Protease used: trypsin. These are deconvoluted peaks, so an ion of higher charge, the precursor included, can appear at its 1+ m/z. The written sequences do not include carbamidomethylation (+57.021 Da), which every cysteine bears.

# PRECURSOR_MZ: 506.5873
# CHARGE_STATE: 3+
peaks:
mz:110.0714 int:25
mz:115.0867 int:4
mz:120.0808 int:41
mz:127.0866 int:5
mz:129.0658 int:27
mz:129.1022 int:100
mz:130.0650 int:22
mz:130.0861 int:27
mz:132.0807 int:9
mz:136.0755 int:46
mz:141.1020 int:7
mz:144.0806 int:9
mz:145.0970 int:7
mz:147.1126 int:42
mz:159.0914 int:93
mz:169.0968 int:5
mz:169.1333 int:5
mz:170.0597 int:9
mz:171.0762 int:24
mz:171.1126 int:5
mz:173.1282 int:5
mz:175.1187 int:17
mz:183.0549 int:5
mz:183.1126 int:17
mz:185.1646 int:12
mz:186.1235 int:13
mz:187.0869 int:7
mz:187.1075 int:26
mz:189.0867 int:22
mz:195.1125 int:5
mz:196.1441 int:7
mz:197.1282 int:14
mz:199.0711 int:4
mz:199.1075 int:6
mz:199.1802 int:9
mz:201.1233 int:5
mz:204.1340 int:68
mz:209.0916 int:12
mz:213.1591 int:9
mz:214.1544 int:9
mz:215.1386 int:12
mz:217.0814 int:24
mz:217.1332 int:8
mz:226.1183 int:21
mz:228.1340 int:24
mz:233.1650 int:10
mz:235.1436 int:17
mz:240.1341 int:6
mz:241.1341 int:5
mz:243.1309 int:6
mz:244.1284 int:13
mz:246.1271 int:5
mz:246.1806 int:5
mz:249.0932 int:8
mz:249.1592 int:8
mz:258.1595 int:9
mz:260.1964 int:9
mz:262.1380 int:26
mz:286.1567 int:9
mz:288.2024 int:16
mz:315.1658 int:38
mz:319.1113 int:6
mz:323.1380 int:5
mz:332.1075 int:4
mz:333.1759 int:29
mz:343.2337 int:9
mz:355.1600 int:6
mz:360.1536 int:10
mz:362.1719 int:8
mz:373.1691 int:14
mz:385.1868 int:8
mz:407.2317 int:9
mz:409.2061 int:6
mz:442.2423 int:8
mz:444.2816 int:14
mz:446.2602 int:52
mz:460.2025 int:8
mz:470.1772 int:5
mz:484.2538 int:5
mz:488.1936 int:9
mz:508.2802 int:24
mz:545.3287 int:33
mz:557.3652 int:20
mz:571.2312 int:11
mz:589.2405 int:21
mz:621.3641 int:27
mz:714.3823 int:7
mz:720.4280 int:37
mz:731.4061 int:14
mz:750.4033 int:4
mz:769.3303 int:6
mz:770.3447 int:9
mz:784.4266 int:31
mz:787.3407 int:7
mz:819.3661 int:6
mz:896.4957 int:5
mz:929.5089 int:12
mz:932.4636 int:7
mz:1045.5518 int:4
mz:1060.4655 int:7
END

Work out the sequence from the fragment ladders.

The precursor, m/z 506.5873 with charge state 3+, has neutral mass 1516.740 Da.

y-ion ladder, read starting at the C-terminus, from H2O plus a proton (19.018):
y1 147.1126: +128.0948 = K
y2 204.1340: +57.0214 = G
y3 333.1759: +129.0419 = E
y4 446.2602: +113.0843 = L/I
y5 545.3287: +99.0685 = V
y6 731.4061: +186.0774 = W
y8 929.5089: +198.1028 = a gap, perhaps P + T
Remainder from the last y ion to MH+: 588.24 = a gap of unknown composition

The b ladder begins at 1.007 (a proton) and is read from the N-terminus:
b2 217.0814: +216.0741 = a gap, perhaps D + T, or E + S
b3 332.1075: +115.0261 = D
b4 460.2025: +128.0950 = K
b5 589.2405: +129.0380 = E
b7 787.3407: +198.1002 = a gap, perhaps P + T

From these steps alone: [216.0741]DKE[198.1002]WVLEGK. Any L could be I.

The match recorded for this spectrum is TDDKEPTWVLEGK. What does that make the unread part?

216.0741: TD, 216.075 by calculation
198.1002: PT, 198.100 by calculation
Total: 1516.741 Da calculated, 1516.740 Da from the precursor.

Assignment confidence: confident, 99%
Peaks accounted for: 147.1126 is y1, 204.1340 is y2, 333.1759 is y3, 446.2602 is y4, 545.3287 is y5, 731.4061 is y6, 929.5089 is y8, 217.0814 is b2, 332.1075 is b3, 460.2025 is b4, 589.2405 is b5, 787.3407 is b7, 129.1022 is y1-H2O, 130.0861 is y1-NH3, 186.1235 is y2-H2O, 187.1075 is y2-NH3, 315.1658 is y3-H2O, 714.3823 is y6-NH3, 199.0711 is b2-H2O, 571.2312 is b5-H2O, 769.3303 is b7-H2O, 189.0867 is a2, 355.1600 is int(DKE-H2O), 373.1691 is int(DKE), 385.1868 is int(PTW), 484.2538 is int(PTWV), 488.1936 is int(DDKE), 159.0914 is Imm-W